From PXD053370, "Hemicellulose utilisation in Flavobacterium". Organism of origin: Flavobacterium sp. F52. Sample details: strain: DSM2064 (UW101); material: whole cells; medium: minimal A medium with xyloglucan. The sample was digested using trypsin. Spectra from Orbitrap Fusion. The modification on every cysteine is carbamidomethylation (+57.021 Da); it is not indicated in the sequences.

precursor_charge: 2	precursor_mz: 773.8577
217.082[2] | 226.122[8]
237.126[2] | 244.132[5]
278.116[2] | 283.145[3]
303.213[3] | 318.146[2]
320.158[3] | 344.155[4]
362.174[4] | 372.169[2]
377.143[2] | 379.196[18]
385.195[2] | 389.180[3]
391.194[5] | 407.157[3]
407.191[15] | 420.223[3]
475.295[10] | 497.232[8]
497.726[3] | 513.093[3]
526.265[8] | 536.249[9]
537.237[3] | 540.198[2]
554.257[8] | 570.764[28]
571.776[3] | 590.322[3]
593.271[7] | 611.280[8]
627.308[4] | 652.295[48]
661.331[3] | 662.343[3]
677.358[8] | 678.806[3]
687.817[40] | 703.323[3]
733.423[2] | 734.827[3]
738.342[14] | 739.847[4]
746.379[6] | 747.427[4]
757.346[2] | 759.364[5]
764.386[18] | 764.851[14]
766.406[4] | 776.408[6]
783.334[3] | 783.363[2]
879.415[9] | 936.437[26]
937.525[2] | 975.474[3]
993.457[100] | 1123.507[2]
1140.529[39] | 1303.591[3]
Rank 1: ATAYFGGDSSDATKR
Confidence in the match: confident
Monoisotopic mass: 1545.7059 Da; Precursor mass error: -3.3 ppm; Matched intensity: 83%; Neutral mass: 1545.701 Da; Residues whose order the peaks leave open: A12-T13, K14-R15
Peak identities: 303.21 is y2 +KR, 475.30 is y4 +AT, 590.32 is y5 +D, 677.36 is y6 +S, 764.39 is y7 +S, 879.42 is y8 +D, 936.44 is y9 +G, 993.46 is y10 +G, 497.23 is y10++, 1140.53 is y11 +F, 570.76 is y11++, 1303.59 is y12 +Y, 652.30 is y12++, 687.82 is y13++ +A, 738.34 is y14++ +T, 244.13 is b3 +ATA, 407.19 is b4 +Y, 554.26 is b5 +F, 611.28 is b6 +G, 783.33 is b8 +GD, 746.38 is y7-H2O, 1123.51 is y11-NH3, 678.81 is y13-H2O++, 226.12 is b3-H2O, 389.18 is b4-H2O, 536.25 is b5-H2O, 593.27 is b6-H2O, 379.20 is a4, 526.27 is a5, 764.85 is precursor-H2O++, 377.14 is internal FGGD